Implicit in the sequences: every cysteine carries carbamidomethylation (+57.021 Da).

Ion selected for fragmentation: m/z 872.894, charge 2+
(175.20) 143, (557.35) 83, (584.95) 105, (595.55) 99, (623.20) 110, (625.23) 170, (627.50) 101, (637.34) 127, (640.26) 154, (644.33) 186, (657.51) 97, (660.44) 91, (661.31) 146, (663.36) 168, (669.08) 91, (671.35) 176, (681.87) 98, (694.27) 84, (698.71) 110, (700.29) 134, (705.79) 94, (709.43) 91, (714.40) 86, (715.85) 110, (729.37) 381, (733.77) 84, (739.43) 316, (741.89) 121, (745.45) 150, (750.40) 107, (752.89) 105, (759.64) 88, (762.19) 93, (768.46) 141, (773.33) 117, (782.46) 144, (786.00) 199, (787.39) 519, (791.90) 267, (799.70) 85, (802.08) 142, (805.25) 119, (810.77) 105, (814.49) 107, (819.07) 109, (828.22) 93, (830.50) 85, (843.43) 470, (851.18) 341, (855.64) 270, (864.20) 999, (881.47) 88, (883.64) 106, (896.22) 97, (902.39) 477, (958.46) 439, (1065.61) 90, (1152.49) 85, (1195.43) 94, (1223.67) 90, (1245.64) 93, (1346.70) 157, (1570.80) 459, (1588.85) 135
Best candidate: RLETTADDYSATMDR
Match confidence: 99%
Not ruled out: none found
Modifications: none
Molecular formula: C70H113N21O29S
Theoretical neutral mass: 1743.7734 Da
Bond coverage: 9 of 14
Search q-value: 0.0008
Precursor neutral mass: 1743.773 Da
Residues the ladder does not order: L2-E3, T5-D7, T12-D14
Fragment ions:
- 175.20: y1
- 644.33: a6
- 729.37: y13-H2O²⁺
- 786.00: b14²⁺ or y14-H2O²⁺
- 787.39: b7
- 843.43: y7
- 864.20: precursor-H2O²⁺
- 902.39: b8
- 958.46: y8
- 1065.61: b9
- 1152.49: b10
- 1223.67: b11
- 1245.64: y11
- 1346.70: y12
- 1570.80: b14
- 1588.85: y14

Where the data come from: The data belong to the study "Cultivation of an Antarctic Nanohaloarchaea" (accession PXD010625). The protease used was trypsin. Spectrometer: Orbitrap Fusion Lumos. Expect fragment mass errors of up to 0.5 m/z.